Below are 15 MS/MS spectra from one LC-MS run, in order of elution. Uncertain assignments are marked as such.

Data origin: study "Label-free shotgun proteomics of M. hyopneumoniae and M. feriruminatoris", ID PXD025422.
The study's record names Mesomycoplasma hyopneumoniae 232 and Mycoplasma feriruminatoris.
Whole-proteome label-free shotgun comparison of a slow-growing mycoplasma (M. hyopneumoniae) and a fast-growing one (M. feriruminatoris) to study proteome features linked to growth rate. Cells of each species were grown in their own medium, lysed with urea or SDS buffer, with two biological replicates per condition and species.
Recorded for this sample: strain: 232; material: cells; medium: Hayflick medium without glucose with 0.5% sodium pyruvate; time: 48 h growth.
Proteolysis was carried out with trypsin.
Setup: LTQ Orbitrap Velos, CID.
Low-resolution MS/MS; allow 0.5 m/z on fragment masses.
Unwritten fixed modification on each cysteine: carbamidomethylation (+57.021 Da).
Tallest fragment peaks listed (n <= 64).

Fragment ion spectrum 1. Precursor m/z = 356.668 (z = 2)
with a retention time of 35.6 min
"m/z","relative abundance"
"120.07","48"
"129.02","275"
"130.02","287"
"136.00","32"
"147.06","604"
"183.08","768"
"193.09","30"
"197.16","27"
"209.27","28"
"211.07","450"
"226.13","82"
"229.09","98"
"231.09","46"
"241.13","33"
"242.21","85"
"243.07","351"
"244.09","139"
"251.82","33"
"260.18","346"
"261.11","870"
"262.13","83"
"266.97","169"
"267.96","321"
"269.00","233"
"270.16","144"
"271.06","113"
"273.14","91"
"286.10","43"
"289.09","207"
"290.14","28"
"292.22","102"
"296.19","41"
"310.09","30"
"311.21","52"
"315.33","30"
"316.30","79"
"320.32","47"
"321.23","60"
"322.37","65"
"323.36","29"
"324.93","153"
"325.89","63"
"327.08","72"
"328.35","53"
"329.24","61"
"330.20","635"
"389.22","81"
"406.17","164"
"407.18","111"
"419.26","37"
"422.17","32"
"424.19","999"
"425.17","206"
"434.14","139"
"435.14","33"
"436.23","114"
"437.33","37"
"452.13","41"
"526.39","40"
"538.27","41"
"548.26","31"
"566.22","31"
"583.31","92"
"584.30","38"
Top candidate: unknown
Observed mass: 711.321 Da

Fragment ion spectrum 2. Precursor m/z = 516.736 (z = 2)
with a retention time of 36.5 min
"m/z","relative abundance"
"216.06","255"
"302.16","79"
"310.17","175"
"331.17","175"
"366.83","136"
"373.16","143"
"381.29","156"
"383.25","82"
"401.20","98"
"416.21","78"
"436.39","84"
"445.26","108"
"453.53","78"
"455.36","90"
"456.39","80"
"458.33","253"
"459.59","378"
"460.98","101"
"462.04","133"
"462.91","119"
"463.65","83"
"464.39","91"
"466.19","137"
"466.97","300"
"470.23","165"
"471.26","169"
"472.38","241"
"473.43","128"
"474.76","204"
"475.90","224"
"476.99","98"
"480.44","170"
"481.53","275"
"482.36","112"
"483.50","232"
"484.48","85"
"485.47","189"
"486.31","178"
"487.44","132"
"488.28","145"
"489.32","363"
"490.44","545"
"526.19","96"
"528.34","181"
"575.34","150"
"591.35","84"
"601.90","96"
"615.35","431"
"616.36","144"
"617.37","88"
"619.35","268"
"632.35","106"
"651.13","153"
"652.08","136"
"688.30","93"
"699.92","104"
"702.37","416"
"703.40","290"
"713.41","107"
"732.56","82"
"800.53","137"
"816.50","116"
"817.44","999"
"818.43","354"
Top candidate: TNDSSFAYK, 99%
Modified residues: none | Taxon: Mesomycoplasma hyopneumoniae | Observed mass: 1031.457 Da | Order taken from the database: Y8-K9
What each peak is: 817.44 -> y7, 615.35 -> y5, 702.37 -> y6, 818.43 -> y7 13C, 216.06 -> b2, 528.34 -> y4, 331.17 -> b3, 310.17 -> y2, 381.29 -> y3, 616.36 -> y5 13C, 466.19 -> y8(2+), 401.20 -> b4-NH3

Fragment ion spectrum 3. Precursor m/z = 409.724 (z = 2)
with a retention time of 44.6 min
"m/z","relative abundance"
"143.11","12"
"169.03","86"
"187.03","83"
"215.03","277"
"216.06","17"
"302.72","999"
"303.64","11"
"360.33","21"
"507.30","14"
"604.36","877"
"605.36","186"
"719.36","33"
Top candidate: VDPVNFK, 75%
Observed mass: 817.433 Da
What each peak is: 302.72 -> y5(2+), 604.36 -> y5, 215.03 -> b2, 605.36 -> y5 13C, 187.03 -> a2, 719.36 -> y6, 360.33 -> y6(2+)

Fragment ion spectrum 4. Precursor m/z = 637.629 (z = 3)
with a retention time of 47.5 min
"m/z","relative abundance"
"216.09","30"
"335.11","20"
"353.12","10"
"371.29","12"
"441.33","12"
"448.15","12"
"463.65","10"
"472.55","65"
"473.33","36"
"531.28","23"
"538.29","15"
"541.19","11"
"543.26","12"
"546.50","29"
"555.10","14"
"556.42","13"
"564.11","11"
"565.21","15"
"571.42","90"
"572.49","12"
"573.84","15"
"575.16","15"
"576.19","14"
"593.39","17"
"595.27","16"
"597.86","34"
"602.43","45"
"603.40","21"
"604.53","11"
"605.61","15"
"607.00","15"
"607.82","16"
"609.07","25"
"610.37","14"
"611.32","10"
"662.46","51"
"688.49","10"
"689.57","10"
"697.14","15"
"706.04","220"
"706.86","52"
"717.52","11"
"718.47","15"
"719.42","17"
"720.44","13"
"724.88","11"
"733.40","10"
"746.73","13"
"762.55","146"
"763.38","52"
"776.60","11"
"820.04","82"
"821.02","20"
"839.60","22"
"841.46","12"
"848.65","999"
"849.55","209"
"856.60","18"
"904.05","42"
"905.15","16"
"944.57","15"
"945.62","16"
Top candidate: SQGDLSENAEYDVAREK, 95%
Modified residues: none | Taxon: Mesomycoplasma hyopneumoniae | Observed mass: 1909.865 Da | Order taken from the database: S1-Q2, E7-D12, V13-K17
What each peak is: 848.65 -> y15(2+), 706.04 -> y12(2+), 762.55 -> y13(2+), 571.42 -> b6-NH3, 820.04 -> y14(2+), 662.46 -> y11(2+), 602.43 -> y5, 216.09 -> b2, 839.60 -> y15-H2O(2+), 603.40 -> y5 13C, 572.49 -> b6-NH3 13C

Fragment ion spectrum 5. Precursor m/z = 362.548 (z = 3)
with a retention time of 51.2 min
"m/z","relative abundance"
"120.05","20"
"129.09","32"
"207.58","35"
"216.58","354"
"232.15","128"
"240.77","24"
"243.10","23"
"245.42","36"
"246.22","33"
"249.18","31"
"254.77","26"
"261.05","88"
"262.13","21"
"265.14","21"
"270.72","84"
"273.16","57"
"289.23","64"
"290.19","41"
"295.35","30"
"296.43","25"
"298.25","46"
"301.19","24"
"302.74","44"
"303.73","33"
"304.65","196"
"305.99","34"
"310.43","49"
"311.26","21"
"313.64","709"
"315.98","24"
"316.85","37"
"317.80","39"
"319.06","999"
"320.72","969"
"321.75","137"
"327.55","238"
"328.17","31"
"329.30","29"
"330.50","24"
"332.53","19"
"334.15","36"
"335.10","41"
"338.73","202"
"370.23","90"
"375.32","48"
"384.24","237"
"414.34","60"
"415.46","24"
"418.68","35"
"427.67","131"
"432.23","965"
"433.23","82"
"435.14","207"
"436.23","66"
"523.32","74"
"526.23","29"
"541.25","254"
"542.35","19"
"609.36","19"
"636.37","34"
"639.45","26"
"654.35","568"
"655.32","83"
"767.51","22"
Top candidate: KPLDSIISGR, 95%
Modified residues: none | Taxon: Mesomycoplasma hyopneumoniae | Observed mass: 1084.622 Da | Order taken from the database: K1-D4, G9-R10
What each peak is: 319.06 -> y3, 432.23 -> y4, 654.35 -> b6, 216.58 -> y4(2+), 541.25 -> b5, 327.55 -> b6(2+), 384.24 -> b7(2+), 427.67 -> b8(2+), 232.15 -> y2, 655.32 -> b6 13C, 433.23 -> y4 13C, 273.16 -> y5(2+), 316.85 -> y6(2+), 636.37 -> b6-H2O, 767.51 -> b7, 542.35 -> b5 13C

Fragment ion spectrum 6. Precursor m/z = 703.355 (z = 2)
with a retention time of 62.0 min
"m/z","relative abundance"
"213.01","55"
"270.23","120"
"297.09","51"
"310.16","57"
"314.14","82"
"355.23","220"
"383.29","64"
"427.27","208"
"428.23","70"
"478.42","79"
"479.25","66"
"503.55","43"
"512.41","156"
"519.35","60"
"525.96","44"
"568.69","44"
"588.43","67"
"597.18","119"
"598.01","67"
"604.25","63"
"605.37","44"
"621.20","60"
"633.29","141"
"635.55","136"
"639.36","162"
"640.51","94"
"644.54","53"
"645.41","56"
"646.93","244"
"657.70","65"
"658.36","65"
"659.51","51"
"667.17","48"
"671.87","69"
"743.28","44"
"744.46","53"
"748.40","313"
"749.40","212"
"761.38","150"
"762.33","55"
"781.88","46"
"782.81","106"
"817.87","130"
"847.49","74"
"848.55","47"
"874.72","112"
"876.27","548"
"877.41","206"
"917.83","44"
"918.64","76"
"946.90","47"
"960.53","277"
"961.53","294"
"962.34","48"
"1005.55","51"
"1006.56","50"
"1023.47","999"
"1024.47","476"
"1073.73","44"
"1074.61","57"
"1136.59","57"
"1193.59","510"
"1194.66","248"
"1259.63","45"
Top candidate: IVGIFDQNDQEK, 90%
Modified residues: none | Taxon: Mesomycoplasma hyopneumoniae | Observed mass: 1404.695 Da | Order taken from the database: D9-E11
What each peak is: 1023.47 -> y8, 876.27 -> y7, 1193.59 -> y10, 1024.47 -> y8 13C, 1194.66 -> y10 13C, 646.93 -> y11(2+), 355.23 -> a4, 877.41 -> y7 13C, 512.41 -> b5-H2O or y8(2+), 761.38 -> y6, 633.29 -> y5, 270.23 -> b3, 597.18 -> y10(2+), 383.29 -> b4, 519.35 -> y4, 1136.59 -> y9, 645.41 -> b6, 762.33 -> y6 13C, 1005.55 -> y8-H2O, 1259.63 -> b11, 743.28 -> y6-H2O

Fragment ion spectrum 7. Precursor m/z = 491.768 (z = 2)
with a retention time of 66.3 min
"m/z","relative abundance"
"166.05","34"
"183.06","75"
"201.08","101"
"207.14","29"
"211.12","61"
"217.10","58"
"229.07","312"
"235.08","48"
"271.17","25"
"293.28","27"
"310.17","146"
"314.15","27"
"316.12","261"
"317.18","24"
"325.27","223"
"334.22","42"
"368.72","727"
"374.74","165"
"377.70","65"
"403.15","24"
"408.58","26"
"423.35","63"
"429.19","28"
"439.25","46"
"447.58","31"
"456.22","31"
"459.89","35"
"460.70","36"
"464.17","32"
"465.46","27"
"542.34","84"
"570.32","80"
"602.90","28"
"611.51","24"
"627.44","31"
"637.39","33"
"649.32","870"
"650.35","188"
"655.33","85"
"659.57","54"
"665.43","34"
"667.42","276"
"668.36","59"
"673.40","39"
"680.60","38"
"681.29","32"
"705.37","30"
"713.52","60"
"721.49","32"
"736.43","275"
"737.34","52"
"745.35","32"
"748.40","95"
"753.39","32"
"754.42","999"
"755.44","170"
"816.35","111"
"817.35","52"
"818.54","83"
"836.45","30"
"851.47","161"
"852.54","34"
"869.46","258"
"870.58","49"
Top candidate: IDSPFIYK, 95%
Modified residues: none | Taxon: Mesomycoplasma hyopneumoniae | Observed mass: 981.521 Da | Order taken from the database: none
What each peak is: 754.42 -> y6, 368.72 -> y6-H2O(2+), 229.07 -> b2, 667.42 -> y5, 736.43 -> y6-H2O, 316.12 -> b3, 869.46 -> y7, 755.44 -> y6 13C, 851.47 -> y7-H2O, 310.17 -> y2, 201.08 -> a2, 655.33 -> b6-H2O, 542.34 -> b5-H2O, 818.54 -> b7-H2O, 570.32 -> y4, 423.35 -> y3, 211.12 -> b2-H2O, 668.36 -> y5 13C, 870.58 -> y7 13C, 334.22 -> y5(2+), 673.40 -> b6, 852.54 -> y7-H2O 13C, 836.45 -> b7

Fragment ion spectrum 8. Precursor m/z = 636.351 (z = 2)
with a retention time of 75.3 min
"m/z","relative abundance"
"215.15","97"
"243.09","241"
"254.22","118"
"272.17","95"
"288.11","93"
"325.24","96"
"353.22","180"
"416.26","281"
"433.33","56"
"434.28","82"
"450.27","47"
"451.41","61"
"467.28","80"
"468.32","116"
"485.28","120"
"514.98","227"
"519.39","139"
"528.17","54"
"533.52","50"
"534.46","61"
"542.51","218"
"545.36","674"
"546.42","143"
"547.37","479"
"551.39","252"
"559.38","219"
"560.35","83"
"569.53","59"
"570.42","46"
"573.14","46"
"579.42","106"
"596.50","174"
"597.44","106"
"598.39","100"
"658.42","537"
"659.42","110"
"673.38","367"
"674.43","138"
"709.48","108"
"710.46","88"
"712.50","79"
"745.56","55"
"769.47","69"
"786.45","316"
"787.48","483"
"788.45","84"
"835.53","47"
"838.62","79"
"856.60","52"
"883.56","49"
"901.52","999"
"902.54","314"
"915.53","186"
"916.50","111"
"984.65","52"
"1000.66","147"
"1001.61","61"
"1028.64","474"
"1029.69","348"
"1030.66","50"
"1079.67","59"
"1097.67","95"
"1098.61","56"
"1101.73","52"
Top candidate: GLTVNELEQLR, 99%
Modified residues: none | Taxon: Mesomycoplasma hyopneumoniae | Observed mass: 1270.687 Da | Order taken from the database: G1-L2
What each peak is: 901.52 -> y7, 545.36 -> y4, 658.42 -> y5, 787.48 -> y6, 902.54 -> y7 13C, 416.26 -> y3, 551.39 -> y9(2+), 542.51 -> y9-H2O(2+), 353.22 -> b4-H2O, 1000.66 -> y8, 546.42 -> y4 13C, 485.28 -> b5, 254.22 -> b3-H2O, 468.32 -> b5-NH3, 659.42 -> y5 13C, 709.48 -> b7-H2O, 1097.67 -> b10, 272.17 -> b3, 288.11 -> y2, 788.45 -> y6 13C, 467.28 -> b5-H2O, 838.62 -> b8-H2O, 769.47 -> y6-H2O, 451.41 -> y7(2+), 1001.61 -> y8 13C, 1079.67 -> b10-H2O, 1098.61 -> b10 13C, 856.60 -> b8, 984.65 -> b9, 1101.73 -> y9, 883.56 -> y7-H2O

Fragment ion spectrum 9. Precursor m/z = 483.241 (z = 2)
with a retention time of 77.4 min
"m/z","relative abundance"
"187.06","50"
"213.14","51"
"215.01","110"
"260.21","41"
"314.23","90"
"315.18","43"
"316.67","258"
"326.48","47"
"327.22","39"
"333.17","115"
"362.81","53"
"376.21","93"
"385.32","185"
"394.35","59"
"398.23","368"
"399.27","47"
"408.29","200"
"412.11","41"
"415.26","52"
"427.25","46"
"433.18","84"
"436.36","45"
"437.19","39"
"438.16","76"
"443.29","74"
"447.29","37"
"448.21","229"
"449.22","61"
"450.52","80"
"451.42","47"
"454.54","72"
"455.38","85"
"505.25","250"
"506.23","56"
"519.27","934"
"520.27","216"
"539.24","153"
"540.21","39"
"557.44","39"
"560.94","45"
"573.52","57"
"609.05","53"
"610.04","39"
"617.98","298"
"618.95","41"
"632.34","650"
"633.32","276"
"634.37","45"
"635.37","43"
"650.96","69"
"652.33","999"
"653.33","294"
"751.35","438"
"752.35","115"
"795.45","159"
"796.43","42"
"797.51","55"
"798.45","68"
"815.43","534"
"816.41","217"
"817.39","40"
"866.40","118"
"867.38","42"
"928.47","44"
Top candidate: VDVFGDWK, 98%
Modified residues: none | Taxon: Mesomycoplasma hyopneumoniae | Observed mass: 964.467 Da | Order taken from the database: W7-K8
What each peak is: 652.33 -> y5, 751.35 -> y6, 653.33 -> y5 13C, 633.32 -> b6, 505.25 -> y4, 448.21 -> y3, 866.40 -> y7, 752.35 -> y6 13C, 333.17 -> y2, 215.01 -> b2, 376.21 -> y6(2+), 314.23 -> b3, 443.29 -> b4-H2O, 449.22 -> y3 13C, 506.23 -> y4 13C, 187.06 -> a2, 867.38 -> y7 13C

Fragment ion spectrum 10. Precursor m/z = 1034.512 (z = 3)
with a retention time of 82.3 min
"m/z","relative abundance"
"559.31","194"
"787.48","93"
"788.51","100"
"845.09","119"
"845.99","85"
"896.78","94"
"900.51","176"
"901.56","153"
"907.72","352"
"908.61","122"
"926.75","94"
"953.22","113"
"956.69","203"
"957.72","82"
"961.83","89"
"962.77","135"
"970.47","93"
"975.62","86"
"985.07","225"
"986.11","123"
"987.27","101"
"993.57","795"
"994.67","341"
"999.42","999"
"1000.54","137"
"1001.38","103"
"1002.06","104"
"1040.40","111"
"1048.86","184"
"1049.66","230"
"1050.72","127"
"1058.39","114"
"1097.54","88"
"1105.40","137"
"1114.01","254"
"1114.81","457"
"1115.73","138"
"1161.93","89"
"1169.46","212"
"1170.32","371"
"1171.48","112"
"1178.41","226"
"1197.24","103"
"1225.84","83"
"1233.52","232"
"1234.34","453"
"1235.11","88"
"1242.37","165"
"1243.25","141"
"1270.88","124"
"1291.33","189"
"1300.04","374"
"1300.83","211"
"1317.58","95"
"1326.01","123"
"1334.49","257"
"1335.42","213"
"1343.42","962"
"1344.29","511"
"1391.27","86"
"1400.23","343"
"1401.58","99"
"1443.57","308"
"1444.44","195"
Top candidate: unidentified
Observed mass: 3100.514 Da

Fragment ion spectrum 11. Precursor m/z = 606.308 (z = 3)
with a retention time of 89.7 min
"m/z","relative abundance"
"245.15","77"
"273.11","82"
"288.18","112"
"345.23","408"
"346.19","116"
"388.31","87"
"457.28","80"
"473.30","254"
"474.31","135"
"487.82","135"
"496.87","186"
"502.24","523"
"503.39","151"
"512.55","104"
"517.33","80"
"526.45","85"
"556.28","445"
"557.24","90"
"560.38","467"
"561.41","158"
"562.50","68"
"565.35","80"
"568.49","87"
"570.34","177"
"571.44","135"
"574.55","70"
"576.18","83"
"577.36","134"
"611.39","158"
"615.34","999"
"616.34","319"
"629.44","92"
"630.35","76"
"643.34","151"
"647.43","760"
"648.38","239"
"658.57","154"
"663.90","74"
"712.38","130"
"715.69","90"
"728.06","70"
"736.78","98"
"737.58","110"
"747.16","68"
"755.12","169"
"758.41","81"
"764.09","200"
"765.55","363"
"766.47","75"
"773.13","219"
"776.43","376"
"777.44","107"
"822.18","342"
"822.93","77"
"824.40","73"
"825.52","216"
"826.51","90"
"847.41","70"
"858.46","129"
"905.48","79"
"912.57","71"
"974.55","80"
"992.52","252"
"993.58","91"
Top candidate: no peptide assigned
Observed mass: 1815.902 Da

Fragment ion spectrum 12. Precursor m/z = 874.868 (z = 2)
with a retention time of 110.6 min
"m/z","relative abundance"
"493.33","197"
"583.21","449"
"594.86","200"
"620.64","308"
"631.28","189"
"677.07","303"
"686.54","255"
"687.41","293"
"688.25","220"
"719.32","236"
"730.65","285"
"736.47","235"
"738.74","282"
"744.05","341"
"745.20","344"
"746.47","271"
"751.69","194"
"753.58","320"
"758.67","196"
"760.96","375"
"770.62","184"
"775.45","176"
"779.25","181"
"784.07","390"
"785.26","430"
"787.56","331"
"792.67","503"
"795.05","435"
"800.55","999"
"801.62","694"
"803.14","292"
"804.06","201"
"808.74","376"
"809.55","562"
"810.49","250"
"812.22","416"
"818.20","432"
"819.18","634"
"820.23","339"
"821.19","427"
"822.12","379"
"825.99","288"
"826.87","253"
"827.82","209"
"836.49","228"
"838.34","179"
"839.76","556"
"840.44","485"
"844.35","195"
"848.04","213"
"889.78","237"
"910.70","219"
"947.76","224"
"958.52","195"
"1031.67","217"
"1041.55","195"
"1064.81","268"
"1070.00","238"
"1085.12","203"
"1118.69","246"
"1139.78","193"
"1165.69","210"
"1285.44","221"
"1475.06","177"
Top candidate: no peptide assigned
Observed mass: 1747.721 Da

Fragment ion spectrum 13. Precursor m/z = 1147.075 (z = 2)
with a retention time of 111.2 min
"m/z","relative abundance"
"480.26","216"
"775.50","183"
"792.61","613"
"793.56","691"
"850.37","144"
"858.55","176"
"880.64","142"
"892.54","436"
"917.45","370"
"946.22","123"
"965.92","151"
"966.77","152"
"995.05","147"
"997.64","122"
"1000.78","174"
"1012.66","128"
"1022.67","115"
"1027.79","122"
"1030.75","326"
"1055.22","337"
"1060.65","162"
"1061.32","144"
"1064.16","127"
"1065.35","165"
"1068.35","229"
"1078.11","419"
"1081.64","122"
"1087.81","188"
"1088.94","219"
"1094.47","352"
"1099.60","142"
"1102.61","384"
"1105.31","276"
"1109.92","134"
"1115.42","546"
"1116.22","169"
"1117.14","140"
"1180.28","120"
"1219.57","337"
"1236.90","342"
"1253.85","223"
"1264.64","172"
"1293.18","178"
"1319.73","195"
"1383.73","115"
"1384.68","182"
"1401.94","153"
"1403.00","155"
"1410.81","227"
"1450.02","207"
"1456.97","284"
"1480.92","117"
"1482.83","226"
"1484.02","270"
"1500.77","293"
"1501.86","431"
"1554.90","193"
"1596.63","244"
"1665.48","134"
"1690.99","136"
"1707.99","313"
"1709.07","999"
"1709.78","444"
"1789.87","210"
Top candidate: unknown
Observed mass: 2292.135 Da

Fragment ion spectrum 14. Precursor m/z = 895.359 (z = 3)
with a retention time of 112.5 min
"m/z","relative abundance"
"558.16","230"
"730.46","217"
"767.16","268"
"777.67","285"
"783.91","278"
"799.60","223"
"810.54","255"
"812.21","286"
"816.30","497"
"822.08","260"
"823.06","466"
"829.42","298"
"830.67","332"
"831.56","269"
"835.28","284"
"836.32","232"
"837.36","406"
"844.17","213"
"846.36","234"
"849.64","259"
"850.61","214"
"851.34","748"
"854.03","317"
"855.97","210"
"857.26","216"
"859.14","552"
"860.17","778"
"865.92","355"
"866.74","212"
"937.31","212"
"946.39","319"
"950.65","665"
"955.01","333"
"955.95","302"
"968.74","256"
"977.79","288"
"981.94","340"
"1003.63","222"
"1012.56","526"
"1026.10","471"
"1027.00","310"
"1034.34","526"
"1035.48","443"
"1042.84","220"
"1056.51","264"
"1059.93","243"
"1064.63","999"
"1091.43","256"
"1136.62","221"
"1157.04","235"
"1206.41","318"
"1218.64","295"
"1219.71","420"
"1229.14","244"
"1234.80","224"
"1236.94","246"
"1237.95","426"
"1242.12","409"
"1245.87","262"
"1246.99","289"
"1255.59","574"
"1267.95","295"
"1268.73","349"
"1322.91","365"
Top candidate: unidentified
Observed mass: 2683.055 Da

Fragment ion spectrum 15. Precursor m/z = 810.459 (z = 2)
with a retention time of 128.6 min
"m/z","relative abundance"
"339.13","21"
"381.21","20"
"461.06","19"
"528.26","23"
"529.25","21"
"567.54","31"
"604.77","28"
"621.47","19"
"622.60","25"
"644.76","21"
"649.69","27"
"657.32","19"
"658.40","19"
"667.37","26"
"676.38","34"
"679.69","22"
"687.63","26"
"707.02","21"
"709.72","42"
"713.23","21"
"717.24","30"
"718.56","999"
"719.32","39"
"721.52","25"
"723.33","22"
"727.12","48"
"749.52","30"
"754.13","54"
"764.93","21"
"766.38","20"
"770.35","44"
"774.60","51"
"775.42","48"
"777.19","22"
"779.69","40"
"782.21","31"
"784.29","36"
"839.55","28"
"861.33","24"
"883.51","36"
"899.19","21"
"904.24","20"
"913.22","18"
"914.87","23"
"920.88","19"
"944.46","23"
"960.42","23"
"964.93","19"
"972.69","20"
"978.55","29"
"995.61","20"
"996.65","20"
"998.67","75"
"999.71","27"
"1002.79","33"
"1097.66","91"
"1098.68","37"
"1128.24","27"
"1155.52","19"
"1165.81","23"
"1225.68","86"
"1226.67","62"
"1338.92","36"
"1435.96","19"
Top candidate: IAPIQVDILEFFSK, 99%
Modified residues: none | Taxon: Mesomycoplasma hyopneumoniae | Observed mass: 1618.903 Da | Order taken from the database: F12-K14
What each peak is: 718.56 -> y12(2+), 1097.66 -> y9, 1225.68 -> y10, 998.67 -> y8, 1226.67 -> y10 13C, 754.13 -> y13(2+), 770.35 -> y6, 1098.68 -> y9 13C, 883.51 -> y7, 1338.92 -> y11, 999.71 -> y8 13C, 622.60 -> b6, 528.26 -> y4, 381.21 -> y3, 657.32 -> y5